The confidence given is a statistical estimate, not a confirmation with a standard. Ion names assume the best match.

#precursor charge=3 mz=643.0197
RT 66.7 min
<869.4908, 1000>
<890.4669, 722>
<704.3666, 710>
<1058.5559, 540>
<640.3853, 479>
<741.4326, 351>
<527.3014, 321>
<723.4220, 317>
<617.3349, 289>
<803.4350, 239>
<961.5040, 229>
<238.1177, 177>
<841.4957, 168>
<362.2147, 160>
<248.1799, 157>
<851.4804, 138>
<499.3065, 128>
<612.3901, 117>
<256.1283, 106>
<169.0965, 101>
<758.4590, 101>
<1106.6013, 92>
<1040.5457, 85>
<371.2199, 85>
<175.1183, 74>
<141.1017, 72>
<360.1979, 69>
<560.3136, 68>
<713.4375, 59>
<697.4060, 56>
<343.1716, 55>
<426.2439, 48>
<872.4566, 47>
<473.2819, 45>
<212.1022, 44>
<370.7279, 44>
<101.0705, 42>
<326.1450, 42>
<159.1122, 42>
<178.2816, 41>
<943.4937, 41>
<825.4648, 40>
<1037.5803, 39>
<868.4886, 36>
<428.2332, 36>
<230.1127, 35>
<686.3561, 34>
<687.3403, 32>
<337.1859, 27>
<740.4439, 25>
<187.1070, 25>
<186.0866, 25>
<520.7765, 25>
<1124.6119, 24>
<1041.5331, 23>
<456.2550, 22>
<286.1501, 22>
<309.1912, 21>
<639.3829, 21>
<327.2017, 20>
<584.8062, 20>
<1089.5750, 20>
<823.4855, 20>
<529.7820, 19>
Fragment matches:
m/z 869.4908: b6
m/z 890.4669: y9
m/z 704.3666: y7
m/z 1058.5559: y11
m/z 640.3853: b4
m/z 741.4326: b5
m/z 527.3014: b3
m/z 723.4220: b5-H2O
m/z 617.3349: y6
m/z 803.4350: y8
m/z 961.5040: y10
m/z 238.1177: int PAS-H2O
m/z 841.4957: a6
m/z 851.4804: b6-H2O
m/z 499.3065: a3
m/z 612.3901: a4
m/z 256.1283: int PAS
m/z 169.0965: int PA
m/z 1106.6013: b9-H2O
m/z 1040.5457: y11-H2O
m/z 175.1183: y1
m/z 141.1017: int PA-CO
m/z 360.1979: y3
m/z 560.3136: y5
m/z 713.4375: a5
m/z 343.1716: y3-NH3
m/z 872.4566: y9-H2O
m/z 473.2819: y4
m/z 212.1022: int TQ-H2O
m/z 101.0705: imm(Q)
m/z 159.1122: int SV-CO
m/z 943.4937: y10-H2O
m/z 1037.5803: b8
m/z 428.2332: b2
m/z 230.1127: int TQ
m/z 686.3561: y7-H2O
m/z 687.3403: y7-NH3
m/z 187.1070: int SV
m/z 186.0866: int GQ
m/z 520.7765: y11-H2O^2+
m/z 1124.6119: b9
m/z 1041.5331: y11-NH3
m/z 456.2550: y4-NH3
m/z 286.1501: y2-NH3
m/z 584.8062: y12-H2O^2+
m/z 529.7820: y11^2+
Rank 1: [+229.1629]-Q[-17.0265]SVLTQPASVSGSLGQR
Match probability: 0.70
Next best: other, probability 0.30

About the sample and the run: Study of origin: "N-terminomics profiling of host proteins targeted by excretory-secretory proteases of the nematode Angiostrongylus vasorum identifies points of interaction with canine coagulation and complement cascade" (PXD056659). Species listed for the study: Canis lupus familiaris and Angiostrongylus vasorum. Sample details: material: serum; health: healthy; tmt channels: Angiostrongylus vasorum ESP-treated and PBS control, 5 dogs each; extract: post-polymer N-terminal peptides (TAILS). The peptides result from digestion with trypsin. For these measurements the instrument was Orbitrap Fusion Lumos and fragmentation was done by HCD.